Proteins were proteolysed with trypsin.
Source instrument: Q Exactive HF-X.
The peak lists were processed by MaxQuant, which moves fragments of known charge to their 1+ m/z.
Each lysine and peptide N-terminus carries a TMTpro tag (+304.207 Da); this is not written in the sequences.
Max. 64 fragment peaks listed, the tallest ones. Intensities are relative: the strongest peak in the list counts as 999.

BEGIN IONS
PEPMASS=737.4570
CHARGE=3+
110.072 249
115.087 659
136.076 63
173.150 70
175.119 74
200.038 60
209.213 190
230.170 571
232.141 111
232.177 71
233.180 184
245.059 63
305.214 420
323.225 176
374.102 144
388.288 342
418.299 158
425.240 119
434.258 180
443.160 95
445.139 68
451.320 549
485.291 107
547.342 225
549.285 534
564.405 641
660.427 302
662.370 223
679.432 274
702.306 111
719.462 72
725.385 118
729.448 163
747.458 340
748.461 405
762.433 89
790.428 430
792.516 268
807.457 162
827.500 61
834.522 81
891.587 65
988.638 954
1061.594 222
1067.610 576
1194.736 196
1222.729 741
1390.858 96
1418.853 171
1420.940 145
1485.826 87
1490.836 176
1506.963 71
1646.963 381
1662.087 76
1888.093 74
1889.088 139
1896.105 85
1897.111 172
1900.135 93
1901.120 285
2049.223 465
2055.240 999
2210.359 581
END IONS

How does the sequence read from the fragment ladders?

The precursor, m/z 737.4570 with charge state 3+, has neutral mass 2209.349 Da.

y-ion series, C-terminus onward, starting at 19.018 (water plus a proton):
y1 451.320: +432.302 = K(+304.21)
y2 564.405: +113.085 = L/I
y3 679.432: +115.027 = D
y4 792.516: +113.084 = L/I
y5 891.587: +99.071 = V
y6 988.638: +97.051 = P
y7 1420.940: +432.302 = K(+304.21)
y9 1662.087: +241.147 = a gap that may be L/I + Q (this step gives no order)
Delta mass, final y ion to intact peptide (MH+): 548.27 = a gap that may be D + E, after taking off the terminal +304.21 (this step gives no order)

Here is the b series, read from the N-terminus and starting from a proton (1.007):
b1 434.258: +433.251 = E with the terminal +304.21
b2 549.285: +115.027 = D
b3 662.370: +113.085 = L/I
b4 790.428: +128.058 = Q
b5 1222.729: +432.301 = K(+304.21)
b7 1418.853: +196.124 = a gap that may be P + V (this step gives no order)
b9 1646.963: +228.110 = a gap that may be D + L/I, or E + V, or M + P (this step gives no order)
Whole peptide (MH+, less water) minus the last b ion: 545.38 = a gap that may be K(+304.21) + L/I (this step gives no order)

With a calculated mass of 2209.350 Da, EDLQKPVLDLK is the matched peptide. Telling L from I takes more than these masses.

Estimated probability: 99%
Assignments: {"intact tag": 305.21, "int(PVLD)": 425.24, "b1": 434.26, "y1": 451.32, "b2": 549.29, "y2": 564.41, "b3": 662.37, "y3": 679.43, "a4": 762.43, "b4": 790.43, "y4": 792.52, "y5": 891.59, "y6": 988.64, "a5": 1194.74, "b5": 1222.73, "a7": 1390.86, "b7": 1418.85, "y7": 1420.94, "b9": 1646.96, "y9": 1662.09, "precursor": 2210.36}